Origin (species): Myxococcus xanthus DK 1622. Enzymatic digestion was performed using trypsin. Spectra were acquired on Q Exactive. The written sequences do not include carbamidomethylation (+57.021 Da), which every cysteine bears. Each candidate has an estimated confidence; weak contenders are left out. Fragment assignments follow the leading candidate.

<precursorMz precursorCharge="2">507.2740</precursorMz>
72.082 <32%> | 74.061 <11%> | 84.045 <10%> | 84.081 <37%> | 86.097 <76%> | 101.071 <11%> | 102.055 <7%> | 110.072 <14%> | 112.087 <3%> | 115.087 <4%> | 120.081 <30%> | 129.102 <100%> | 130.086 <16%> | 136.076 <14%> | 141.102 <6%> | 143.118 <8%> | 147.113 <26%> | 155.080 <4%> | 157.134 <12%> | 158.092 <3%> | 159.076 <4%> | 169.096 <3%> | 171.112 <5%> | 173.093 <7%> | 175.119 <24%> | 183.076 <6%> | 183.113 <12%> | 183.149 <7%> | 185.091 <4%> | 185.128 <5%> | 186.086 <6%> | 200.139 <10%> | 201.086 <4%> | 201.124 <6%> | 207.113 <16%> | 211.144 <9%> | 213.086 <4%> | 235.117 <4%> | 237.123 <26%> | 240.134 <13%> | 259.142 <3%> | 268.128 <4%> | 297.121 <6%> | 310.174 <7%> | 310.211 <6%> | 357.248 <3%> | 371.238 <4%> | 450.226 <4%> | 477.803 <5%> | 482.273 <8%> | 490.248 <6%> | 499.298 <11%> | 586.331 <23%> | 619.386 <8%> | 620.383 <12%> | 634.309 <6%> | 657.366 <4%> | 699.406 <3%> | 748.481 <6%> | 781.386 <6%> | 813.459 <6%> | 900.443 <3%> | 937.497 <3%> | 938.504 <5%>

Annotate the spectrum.
y1 175.119
y3 371.238
y5 499.298
y6 586.331
y7 699.406
y9 813.459
b2 201.086
y1-17 158.092
y5-17 482.273
b2-18 183.076
b4-18 297.121
a1 102.055
a2 173.093
AGG internal 186.086
Imm-V 72.082
Imm-E-18 84.045
Imm-L/I 86.097
Imm-R-17 112.087

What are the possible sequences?
EAGGLSGAPVR, almost certain

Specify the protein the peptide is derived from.
Dihydroorotate dehydrogenase (quinone) (pyrD, Q1D7Y6), residues 262 to 272.